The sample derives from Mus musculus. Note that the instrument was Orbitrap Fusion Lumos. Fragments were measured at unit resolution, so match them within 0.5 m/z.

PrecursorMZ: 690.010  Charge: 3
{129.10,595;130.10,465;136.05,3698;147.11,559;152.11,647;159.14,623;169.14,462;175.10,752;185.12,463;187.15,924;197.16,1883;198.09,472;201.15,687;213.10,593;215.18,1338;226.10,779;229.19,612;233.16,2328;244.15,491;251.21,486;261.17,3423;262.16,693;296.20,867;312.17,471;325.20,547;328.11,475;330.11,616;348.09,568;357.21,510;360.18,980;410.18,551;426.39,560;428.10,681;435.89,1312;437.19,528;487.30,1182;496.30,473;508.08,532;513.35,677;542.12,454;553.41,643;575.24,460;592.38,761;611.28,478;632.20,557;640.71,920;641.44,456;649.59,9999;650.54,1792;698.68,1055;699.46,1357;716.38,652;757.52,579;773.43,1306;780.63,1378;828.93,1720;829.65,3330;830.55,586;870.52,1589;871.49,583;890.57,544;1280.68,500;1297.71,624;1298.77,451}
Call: LTVPYVPQVTDEDRLS(ph)R (prob. 95%)
Monoisotopic mass: 2067.0038 Da
Taxon: Mus musculus
Precursor neutral mass: 2067.008 Da
Order not fixed by the main ion series: L1-T2, V3-P4, Y5-D13, R14-S16
Explained peaks:
175.10: y1
611.28: y4
829.65: y13²⁺
215.18: b2
244.15: y2-H3PO4
357.21: y3-H3PO4
513.35: y4-H3PO4
757.52: y6-H3PO4
487.30: y8-H3PO4²⁺
640.71: y10-H2O²⁺
1297.71: y11-H3PO4
780.63: y13-H3PO4²⁺
828.93: y14-H3PO4²⁺
197.16: b2-H2O
296.20: b3-H2O
187.15: a2
649.59: y10²⁺ or y11-H3PO4²⁺
698.68: y11²⁺ or y12-H3PO4²⁺
136.05: Imm-Y